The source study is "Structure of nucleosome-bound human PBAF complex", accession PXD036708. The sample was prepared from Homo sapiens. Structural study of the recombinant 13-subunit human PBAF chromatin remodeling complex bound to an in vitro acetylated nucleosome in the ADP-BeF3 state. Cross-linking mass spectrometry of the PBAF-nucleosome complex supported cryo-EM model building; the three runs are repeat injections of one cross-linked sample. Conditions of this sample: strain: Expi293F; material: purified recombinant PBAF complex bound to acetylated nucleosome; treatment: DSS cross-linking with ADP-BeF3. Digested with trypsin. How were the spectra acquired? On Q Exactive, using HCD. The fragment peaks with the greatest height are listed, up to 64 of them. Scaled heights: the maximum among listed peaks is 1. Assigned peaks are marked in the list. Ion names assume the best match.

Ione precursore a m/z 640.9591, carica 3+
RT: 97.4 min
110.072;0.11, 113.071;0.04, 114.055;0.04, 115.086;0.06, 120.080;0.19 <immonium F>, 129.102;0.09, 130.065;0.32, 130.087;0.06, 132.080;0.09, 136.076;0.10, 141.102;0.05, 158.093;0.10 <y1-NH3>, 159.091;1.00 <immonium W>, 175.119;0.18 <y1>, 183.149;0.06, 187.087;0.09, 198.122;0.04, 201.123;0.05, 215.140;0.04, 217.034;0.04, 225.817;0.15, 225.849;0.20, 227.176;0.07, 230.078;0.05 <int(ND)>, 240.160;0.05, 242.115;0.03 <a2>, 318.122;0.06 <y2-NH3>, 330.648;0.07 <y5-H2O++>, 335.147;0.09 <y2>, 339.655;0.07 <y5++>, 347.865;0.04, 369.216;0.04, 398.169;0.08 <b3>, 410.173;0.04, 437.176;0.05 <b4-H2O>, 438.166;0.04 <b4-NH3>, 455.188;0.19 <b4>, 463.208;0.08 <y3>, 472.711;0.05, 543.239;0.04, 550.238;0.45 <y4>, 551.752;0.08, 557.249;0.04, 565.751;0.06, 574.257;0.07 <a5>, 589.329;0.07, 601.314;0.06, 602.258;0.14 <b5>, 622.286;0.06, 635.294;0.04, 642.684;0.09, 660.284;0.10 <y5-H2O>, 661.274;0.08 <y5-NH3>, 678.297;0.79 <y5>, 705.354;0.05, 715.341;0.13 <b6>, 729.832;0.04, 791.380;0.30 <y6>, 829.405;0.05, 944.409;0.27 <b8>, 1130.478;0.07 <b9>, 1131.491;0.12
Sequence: [+57.0215]-DPQGFINDWLQSQC[+57.0215]R
Posterior probability: 65%
Could also be: D[+57.0215]PQGFINDWLQSQC[+57.0215]R - 5%
Precursor neutral mass: 1919.855 Da